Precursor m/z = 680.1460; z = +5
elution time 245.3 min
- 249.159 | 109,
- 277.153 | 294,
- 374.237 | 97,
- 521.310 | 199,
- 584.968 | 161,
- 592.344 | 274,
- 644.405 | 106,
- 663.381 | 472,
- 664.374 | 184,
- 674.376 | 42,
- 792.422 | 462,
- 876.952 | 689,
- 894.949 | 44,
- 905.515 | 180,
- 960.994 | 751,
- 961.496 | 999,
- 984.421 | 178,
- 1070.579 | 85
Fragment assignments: [(374.237, "y4"), (521.310, "y5"), (592.344, "y6"), (663.381, "y7"), (792.422, "y8"), (905.515, "y9"), (876.952, "y16^2"), (584.968, "y16^3"), (960.994, "y18^2"), (984.421, "b11-18"), (249.159, "int(IY-28)"), (277.153, "int(IY)"), (961.496, "y18^2 isotope")]
Suggested sequence: EAVEATGADASVIYVPAPFC[Carbamidomethyl]KDSILEAAFGGIK 0.90
Elemental formula: C153H238N36O49S | Error: -0.7 ppm | Intensity explained: 91% | Bonds covered: 8 of 32 | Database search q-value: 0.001 | Source protein: Succinate--CoA ligase [ADP-forming] subunit alpha (sucD, Q88FB3) | Organism: Pseudomonas putida | Neutral mass: 3395.694 Da

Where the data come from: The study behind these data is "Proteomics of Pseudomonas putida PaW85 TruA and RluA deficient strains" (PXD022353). The sample was obtained from Pseudomonas putida KT2440. Enzymatic digestion was performed using trypsin. Mass spectrometer: LTQ Orbitrap XL.